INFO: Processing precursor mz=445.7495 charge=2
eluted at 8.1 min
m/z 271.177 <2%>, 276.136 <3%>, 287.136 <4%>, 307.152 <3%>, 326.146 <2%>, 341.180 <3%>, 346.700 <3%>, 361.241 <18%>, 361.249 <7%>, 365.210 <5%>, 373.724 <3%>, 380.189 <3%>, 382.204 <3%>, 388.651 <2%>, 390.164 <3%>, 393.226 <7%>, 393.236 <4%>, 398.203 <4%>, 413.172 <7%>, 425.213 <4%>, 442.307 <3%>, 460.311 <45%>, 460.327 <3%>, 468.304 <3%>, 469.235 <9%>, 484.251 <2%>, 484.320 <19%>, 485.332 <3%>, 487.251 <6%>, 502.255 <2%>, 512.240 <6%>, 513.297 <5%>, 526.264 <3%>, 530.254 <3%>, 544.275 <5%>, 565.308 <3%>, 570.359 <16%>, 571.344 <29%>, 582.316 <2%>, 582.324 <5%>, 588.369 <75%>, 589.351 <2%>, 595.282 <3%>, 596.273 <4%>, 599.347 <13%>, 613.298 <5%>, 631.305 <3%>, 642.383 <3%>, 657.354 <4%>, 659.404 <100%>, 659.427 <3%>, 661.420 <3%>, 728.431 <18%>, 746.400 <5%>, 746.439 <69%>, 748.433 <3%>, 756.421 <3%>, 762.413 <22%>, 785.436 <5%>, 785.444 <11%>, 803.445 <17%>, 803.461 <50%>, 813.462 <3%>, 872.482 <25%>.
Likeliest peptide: SGSAQVTLK [0.99]
Elemental formula: C37H67N11O14 | Theoretical neutral mass: 889.4869 Da | Matched intensity: 67% | Bonds covered: 7 of 8 | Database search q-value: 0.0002 | Organism: Caulobacter vibrioides
Peak annotations: 659.404 y6 | 588.369 y5 | 746.439 y7 | 803.461 y8 | 460.311 y4 | 571.344 y5-NH3 | 361.241 y3 | 728.431 y7-H2O | 570.359 y5-H2O | 785.444 y8-H2O | 393.226 y8-H2O++ | 413.172 b5-H2O | 512.240 b6-H2O | 365.210 y7-NH3++ | 613.298 b7-H2O | 287.136 internal-SAQ | 631.305 b7 | 442.307 y4-H2O | 373.724 y7++ | 642.383 y6-NH3 | 530.254 b6

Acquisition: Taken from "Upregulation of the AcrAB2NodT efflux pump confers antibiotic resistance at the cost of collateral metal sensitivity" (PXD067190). The sample is from Caulobacter vibrioides. Experimental condition: material: whole cells (total protein fraction). Digestion protease: trypsin. MS/MS acquired on timsTOF Pro.